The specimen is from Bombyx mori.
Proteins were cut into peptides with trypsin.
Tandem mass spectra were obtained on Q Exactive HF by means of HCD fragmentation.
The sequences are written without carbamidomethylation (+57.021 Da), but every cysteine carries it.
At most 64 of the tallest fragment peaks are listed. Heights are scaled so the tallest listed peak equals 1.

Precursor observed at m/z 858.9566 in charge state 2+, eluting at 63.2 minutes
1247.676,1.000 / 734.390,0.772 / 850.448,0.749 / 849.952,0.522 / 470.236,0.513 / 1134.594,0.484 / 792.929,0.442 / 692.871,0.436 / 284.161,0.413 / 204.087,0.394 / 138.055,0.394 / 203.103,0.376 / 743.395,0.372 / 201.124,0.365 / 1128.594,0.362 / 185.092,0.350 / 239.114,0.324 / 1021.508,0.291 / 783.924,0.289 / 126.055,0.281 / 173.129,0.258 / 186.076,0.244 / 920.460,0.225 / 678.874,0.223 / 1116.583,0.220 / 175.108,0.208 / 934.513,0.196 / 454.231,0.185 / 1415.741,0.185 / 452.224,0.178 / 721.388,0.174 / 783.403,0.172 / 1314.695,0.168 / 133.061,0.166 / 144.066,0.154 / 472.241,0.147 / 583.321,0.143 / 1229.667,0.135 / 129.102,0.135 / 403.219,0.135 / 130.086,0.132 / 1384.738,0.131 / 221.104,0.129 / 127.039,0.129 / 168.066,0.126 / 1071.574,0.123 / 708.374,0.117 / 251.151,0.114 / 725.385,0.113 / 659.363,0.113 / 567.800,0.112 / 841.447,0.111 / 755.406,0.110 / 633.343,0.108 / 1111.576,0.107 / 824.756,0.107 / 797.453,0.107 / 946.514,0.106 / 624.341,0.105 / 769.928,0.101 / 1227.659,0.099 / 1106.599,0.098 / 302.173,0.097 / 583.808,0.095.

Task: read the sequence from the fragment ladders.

The precursor m/z of 858.9566 at charge 2+ translates to a neutral mass of 1715.899 Da.

y ions in order from the C-terminus, measured from water plus a proton (19.018):
y1 133.061: +114.043 = N
y(n) 470.236: +337.175 = residues left unassigned
y(n) 583.321: +113.085 = L/I
y(n) 797.453: +214.132 = a gap (could be L/I + T, in either order)
y(n) 934.513: +137.060 = H
y(n) 1071.574: +137.061 = H
y(n) 1128.594: +57.020 = G
y(n) 1227.659: +99.065 = V
y(n) 1314.695: +87.036 = S
y(n) 1415.741: +101.046 = T
Taking the last y ion from MH+ leaves 301.16 = residues left unassigned

The b ladder begins at 1.007 (a proton) and is read from the N-terminus:
b2 203.103: +202.096 = a gap (could be A + M, or T + T, in either order)
b3 302.173: +99.070 = V
b4 403.219: +101.046 = T
b(n) 783.403: +380.184 = residues left unassigned
b(n) 920.460: +137.057 = H
b(n) 1021.508: +101.048 = T
b(n) 1134.594: +113.086 = L/I
b(n) 1247.676: +113.082 = L/I
b(n) 1384.738: +137.062 = H
Subtracting water and the last b ion from MH+: 314.16 = a gap (could be K + W, or Q + W, in either order)

Between the cleavages of b 1384.738 and y 133.061, by the precursor mass: 200.11 = a gap (could be L/I + S, or T + V, in either order)

Together the steps give [gap 202.096]VTSVGHHTLLH[gap 200.11]N, with each open stretch written as its mass. L = Leu or Ile.

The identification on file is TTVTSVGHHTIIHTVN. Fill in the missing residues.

- TT: calculated 202.095, observed 202.096
- TV: calculated 200.116, observed 200.11
The peptide's calculated mass is 1715.895 Da.

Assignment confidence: 99%
Matched peaks: y1 = 133.06; y4 = 470.24; y5 = 583.32; y7 = 797.45; y8 = 934.51; y9 = 1071.57; y10 = 1128.59; y11 = 1227.66; y12 = 1314.70; y13 = 1415.74; y13++ = 708.37; b2 = 203.10; b3 = 302.17; b4 = 403.22; b8 = 783.40; b9 = 920.46; b10 = 1021.51; b11 = 1134.59; b11++ = 567.80; b12 = 1247.68; b12++ = 624.34; b13 = 1384.74; b13++ = 692.87; b14++ = 743.40; b15++ = 792.93; y4-H2O = 452.22; y10-NH3 = 1111.58; b2-H2O = 185.09; b3-H2O = 284.16; b5-H2O = 472.24; b11-H2O = 1116.58; b12-H2O = 1229.67; b14-H2O++ = 734.39; b15-H2O++ = 783.92; a2 = 175.11; a8 = 755.41; a11 = 1106.60; precursor-H2O++ = 849.95; precursor-NH3++ = 850.45; internal TV-CO = 173.13; internal TV = 201.12; internal HT-H2O = 221.10; internal HT = 239.11; internal IH = 251.15